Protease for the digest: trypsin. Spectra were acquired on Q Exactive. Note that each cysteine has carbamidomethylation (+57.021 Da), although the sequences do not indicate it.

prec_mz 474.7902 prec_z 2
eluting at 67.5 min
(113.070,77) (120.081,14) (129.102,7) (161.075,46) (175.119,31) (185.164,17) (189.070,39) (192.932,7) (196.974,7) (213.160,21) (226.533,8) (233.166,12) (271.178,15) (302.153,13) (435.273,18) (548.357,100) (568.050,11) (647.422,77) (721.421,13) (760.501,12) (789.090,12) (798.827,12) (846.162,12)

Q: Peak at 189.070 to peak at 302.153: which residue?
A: Spacing 113.083 -> leucine or isoleucine (L/I), residue mass 113.084.

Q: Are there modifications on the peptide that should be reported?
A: No modification to report.

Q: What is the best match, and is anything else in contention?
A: GMLVIFLR [0.99]

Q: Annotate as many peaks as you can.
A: 120.081: immonium F | 161.075: a2 | 175.119: y1 | 185.164: internal-LV-CO | 189.070: b2 | 213.160: internal-LV | 271.178: y2-NH3 | 302.153: b3 | 435.273: y3 | 548.357: y4 | 647.422: y5 | 760.501: y6

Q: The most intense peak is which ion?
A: m/z 548.357 is due to y4, that is, the last 4 residues (IFLR), charge 1+.